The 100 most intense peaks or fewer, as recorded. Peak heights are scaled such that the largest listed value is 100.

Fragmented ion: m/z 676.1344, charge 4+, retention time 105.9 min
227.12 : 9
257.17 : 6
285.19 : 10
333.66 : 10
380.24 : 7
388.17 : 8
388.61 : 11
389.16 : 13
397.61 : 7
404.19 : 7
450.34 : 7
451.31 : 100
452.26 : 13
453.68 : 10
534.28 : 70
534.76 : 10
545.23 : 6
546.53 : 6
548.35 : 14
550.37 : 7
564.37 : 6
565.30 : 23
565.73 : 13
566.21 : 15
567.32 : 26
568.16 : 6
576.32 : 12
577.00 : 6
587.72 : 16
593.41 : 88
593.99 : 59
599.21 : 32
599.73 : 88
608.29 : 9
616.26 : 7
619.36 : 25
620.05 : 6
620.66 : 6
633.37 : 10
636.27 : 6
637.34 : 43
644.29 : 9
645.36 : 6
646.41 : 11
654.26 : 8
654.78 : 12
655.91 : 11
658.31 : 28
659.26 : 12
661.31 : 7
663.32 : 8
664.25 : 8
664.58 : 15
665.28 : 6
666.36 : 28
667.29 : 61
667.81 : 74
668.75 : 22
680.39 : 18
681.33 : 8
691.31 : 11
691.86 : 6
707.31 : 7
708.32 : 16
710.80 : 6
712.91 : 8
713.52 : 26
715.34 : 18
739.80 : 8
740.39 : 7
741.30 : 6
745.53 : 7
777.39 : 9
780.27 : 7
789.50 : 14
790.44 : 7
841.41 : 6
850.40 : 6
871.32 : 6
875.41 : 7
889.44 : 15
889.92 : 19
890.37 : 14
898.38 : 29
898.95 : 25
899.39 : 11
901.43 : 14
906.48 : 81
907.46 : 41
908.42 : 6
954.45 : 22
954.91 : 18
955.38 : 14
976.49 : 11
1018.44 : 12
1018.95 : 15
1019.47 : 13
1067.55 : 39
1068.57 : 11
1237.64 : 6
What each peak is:
451.31: y(1)
565.30: y(2)
666.36: y(3)
333.66: y(3)++
898.95: y(13)++
599.73: y(13)+++
404.19: b(1)
567.32: b(2)
680.39: b(3)
906.48: b(5)
1018.44: b(15)++
452.26: y(1) iso1
568.16: b(2) iso1
681.33: b(3) iso1
Proposed sequence: [+304.2071]-VYLPEPPFPHAELIQTNK[+304.2071]
Confidence: 99%
Mass error: -1.9 ppm; Backbone bonds with an ion: 7 of 17; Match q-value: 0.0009; Residues whose order the peaks leave open: P4-E5, P6-Q15

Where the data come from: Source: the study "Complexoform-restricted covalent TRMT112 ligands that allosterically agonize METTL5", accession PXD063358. The biological source of the sample is Homo sapiens. Experimental condition: strain: Ramos; material: cells; extract: streptavidin enrichment of probe-labelled proteins (protein-directed ABPP); method: TMT multiplex, MS3, Orbitrap; multiplexed conditions: DMSO or competitors FWG-1A, FWG-1B, FWG-2A, FWG-2B (50 µM, 3 h) followed by alkyne probes FWG-3A, FWG-3B, FWG-4A, FWG-4B (10 µM, 1 h); fraction: 09. The protein sample was treated with trypsin for digestion. Fragment ions were generated by CID. Fragments were measured at unit resolution, so match them within 0.5 m/z.